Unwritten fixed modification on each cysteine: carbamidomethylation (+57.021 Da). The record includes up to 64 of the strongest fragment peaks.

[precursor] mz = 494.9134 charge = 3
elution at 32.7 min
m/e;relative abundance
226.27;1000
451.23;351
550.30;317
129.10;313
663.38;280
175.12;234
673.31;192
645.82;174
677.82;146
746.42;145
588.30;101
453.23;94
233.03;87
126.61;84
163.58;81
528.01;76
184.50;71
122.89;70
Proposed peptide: KDEGDKM(ox)IVFER, secure, 99%
Chemical formula: C63H103N17O22S
Theoretical neutral mass: 1481.7184 Da
Explained intensity: 48%
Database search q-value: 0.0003
From protein: 1,4-alpha-glucan branching enzyme (CHLRE_10g444700v5, A0A2K3DAR1)
Position in protein: 747-758
Taxon: Chlamydomonas reinhardtii
Observed mass: 1481.718 Da
Annotation:
175.12 y1
451.23 y3
550.30 y4
645.82 y11-CH4SO²⁺
663.38 y5
673.31 b6
677.82 y11²⁺
746.42 y6-CH4SO

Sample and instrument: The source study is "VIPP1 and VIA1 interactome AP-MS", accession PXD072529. Species in the dataset: Synechocystis sp. PCC 6803 and Chlamydomonas reinhardtii. The sample: extract: co-immunoprecipitation eluate, in-gel trypsin digest. Protein digestion was performed with trypsin. For these spectra the fragmentation method was HCD.